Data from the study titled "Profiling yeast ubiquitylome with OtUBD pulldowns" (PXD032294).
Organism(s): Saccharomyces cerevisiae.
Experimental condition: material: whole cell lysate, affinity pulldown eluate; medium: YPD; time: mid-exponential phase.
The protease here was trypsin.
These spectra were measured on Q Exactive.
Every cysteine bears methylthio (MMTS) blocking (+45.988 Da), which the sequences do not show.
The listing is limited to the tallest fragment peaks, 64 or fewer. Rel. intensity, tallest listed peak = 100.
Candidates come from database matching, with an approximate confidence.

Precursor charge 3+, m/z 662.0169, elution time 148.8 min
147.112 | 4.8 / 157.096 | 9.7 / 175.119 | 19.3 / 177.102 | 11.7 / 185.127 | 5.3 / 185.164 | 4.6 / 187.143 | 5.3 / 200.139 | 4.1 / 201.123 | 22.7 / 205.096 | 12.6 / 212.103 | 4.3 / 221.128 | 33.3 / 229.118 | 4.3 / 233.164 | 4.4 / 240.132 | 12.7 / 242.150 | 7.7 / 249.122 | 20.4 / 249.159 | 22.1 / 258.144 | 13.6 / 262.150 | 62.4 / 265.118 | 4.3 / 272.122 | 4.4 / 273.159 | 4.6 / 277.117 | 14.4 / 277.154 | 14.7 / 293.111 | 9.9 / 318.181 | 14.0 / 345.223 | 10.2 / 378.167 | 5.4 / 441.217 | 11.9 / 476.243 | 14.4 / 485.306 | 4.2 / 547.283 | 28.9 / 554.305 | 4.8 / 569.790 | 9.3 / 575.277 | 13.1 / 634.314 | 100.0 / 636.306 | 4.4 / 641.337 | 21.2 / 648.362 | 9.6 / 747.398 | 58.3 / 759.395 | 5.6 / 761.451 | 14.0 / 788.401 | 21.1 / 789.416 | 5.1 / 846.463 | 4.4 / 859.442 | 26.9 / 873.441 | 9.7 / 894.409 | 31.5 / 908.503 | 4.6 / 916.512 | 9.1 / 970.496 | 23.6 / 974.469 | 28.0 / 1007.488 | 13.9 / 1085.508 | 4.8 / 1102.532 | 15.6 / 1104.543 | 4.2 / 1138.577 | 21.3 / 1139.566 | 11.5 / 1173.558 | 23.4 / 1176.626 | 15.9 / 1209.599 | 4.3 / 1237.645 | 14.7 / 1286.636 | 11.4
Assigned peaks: y1 175.119, y2 262.150, y4 476.243, y5 547.283, y6 634.314, y7 747.398, y8 846.463, b4 485.306, b5 648.362, b6 761.451, b9 1138.577, b9++ 569.790, b10 1237.645
Candidate: KKDIYLFDDVLSAVDSR
ID confidence: very high
Close rivals: none in contention
Mods: none; Error: -1.2 ppm; Explained intensity: 37%; Protein: Oligomycin resistance ATP-dependent permease YOR1 (YOR1, P53049); Species: Saccharomyces cerevisiae; Residues the ladder does not order: K1-I4, F7-D9, V14-D15
Apparently also in the isolation window: GVTFEYLAQDAFSLHER (3+), giving b2 157.096, b3 258.144, y3 441.217, y4 554.305, y5 641.337, y6 788.401, y7 859.442, y8 974.469, y10 1173.558, y11 1286.636